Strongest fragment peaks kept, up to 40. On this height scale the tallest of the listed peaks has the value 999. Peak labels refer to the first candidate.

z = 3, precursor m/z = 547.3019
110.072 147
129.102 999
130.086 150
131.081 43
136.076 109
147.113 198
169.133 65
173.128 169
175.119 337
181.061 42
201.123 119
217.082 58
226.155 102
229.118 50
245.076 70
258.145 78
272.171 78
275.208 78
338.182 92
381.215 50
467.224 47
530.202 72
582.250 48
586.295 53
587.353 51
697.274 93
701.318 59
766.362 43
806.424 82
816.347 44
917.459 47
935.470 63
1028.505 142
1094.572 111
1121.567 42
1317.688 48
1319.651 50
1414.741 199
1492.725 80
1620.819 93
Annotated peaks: 147.11: y1, 275.21: y2, 806.42: y7, 935.47: y8, 1121.57: y10, 1317.69: y12, 1414.74: y13, 226.16: b2, 129.10: y1-H2O, 130.09: y1-NH3, 917.46: y8-H2O, 381.22: int PPVS
Likeliest peptide: PKPPVSVESTDEVKK [99%]
Modifications: none | Precursor mass error: +0.6 ppm | Backbone bonds with an ion: 7 of 14 | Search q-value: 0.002 | Protein's organism: Spodoptera frugiperda | Measured neutral mass: 1638.884 Da | Order not shown by the fragments: P1-K2, P4-V5, S6-V7, S9-V13

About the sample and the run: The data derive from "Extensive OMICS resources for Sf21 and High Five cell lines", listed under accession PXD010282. Organisms in this study: Spodoptera frugiperda and Trichoplusia ni. Digest: trypsin. Note that fragments of known charge are reported as if singly charged.